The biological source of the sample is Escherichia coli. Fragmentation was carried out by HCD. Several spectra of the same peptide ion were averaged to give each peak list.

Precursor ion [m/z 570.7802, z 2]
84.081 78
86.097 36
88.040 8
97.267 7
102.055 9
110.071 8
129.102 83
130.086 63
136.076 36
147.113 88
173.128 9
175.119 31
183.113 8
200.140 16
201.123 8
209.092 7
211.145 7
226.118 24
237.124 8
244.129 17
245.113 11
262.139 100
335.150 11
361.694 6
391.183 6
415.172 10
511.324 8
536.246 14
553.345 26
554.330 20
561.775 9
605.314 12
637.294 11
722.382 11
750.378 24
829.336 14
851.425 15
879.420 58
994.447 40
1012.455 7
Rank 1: YTRDTLEDK
Confidence: 99%
Modifications: none; Formula: C48H77N13O19; Calculated monoisotopic mass: 1139.5459 Da; Protein match: Glycogen synthase (glgA, P0A6U8); Residues: 265-273; Protein's organism: Escherichia coli
Assignments: y1 = 147.113 | y2 = 262.139 | y3 = 391.183 | y5 = 605.314 | b4 = 536.246 | b5 = 637.294 | b6 = 750.378 | b7 = 879.420 | b8 = 994.447 | y1-H2O = 129.102 | y1-NH3 = 130.086 | y2-H2O = 244.129 | y2-NH3 = 245.113 | a2 = 237.124 | a6 = 722.382 | a7 = 851.425 | precursor-H2O(2+) = 561.775 | K-NH3 immonium = 84.081 | L/I immonium = 86.097 | D immonium = 88.040 | E immonium = 102.055 | Y immonium = 136.076